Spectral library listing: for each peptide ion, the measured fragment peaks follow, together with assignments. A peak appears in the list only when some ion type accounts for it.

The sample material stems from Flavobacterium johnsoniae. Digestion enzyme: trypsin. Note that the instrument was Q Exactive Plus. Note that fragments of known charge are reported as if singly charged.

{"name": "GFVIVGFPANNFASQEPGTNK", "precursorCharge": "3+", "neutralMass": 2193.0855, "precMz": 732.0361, "mzs": [169.097,177.102,185.165,205.097,213.159,216.097,229.093,261.156,262.117,270.180,283.139,304.165,370.172,389.254,397.182,417.249,419.223,498.265,499.253,516.275,544.250,615.287,627.308,645.319,728.845,756.349,773.381,811.378,843.389,860.409,931.447,1078.515,1192.562,1306.605,1377.626,1457.670,1474.690], "intensities": [62,229,90,366,84,35,31,85,37,47,107,798,42,109,147,260,42,111,84,999,126,41,114,180,32,78,49,49,34,478,582,170,71,106,41,198,528], "label": ["int PA","a2","int VI-28","b2","int VI","int SQ","int NN","y2","int NF","int IVG","int PAN","b3","int PGTN","a4","int PANN","b4","y4","y5-18","y5-17","y5","int PANNF","int PANNFA","y6-18","y6","y14-18^2","y7-17","y7","y15^2","y8-17","y8","y9","y10","y11","y12","y13","y14-17","y14"]}
Estimated confidence: confident